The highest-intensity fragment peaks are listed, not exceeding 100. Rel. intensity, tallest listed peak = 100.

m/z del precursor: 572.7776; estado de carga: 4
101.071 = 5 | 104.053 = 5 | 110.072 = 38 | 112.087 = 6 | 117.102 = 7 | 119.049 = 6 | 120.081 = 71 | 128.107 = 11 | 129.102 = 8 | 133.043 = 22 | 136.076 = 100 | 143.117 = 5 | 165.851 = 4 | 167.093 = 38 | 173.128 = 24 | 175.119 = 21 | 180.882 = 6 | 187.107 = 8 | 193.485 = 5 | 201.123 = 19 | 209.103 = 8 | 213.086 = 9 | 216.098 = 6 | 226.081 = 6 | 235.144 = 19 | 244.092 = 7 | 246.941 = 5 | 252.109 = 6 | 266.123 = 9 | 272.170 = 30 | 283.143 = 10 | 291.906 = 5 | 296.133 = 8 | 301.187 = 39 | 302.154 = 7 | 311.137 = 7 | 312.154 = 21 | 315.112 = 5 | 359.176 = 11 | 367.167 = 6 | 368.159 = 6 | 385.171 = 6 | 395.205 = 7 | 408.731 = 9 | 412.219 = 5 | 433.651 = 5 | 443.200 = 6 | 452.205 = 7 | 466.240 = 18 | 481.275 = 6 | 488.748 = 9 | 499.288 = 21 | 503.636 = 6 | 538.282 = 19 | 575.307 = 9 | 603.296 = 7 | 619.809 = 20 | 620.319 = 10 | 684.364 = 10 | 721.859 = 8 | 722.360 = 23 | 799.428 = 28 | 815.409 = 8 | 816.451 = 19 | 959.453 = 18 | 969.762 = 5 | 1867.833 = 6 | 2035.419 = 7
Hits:
1. (cam)-VTHAHNEGFYVC(cam)PGPHRPR - 55%
2. VTH(cam)AHNEGFYVC(cam)PGPHRPR - 35%
The doubt is over which residue is modified.
Precursor neutral mass: 2287.081 Da
Peaks accounted for (top candidate):
175.119,y1
272.170,y2
816.451,y7
408.731,y7²⁺
488.748,y8²⁺
538.282,y9²⁺
619.809,y10²⁺
721.859,y12²⁺
395.205,b3
466.240,b4
603.296,b5
302.154,b5²⁺
359.176,b6²⁺
452.205,b8²⁺
799.428,y7-NH3
959.453,y8-NH3
443.200,b8-H2O²⁺
129.102,a1
575.307,a5
209.103,internal HA
216.098,internal NE-CO
226.081,internal NE-H2O
244.092,internal NE
252.109,internal HN
283.143,internal FY-CO
311.137,internal FY
315.112,internal C(cam)PG
368.159,internal GFY
110.072,imm. H
112.087,imm. R-NH3
120.081,imm. F
133.043,imm. C(cam)
136.076,imm. Y

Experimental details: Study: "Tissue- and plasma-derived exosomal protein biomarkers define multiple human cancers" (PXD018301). Organisms in this study: Homo sapiens and Mus musculus. Conditions of this sample: strain: Pan02 (pancreatic cancer cell line); material: exosomes from cell culture supernatant; extract: sequential ultracentrifugation, tryptic digest. Protein cleavage by trypsin. Tandem mass spectra were obtained by HCD.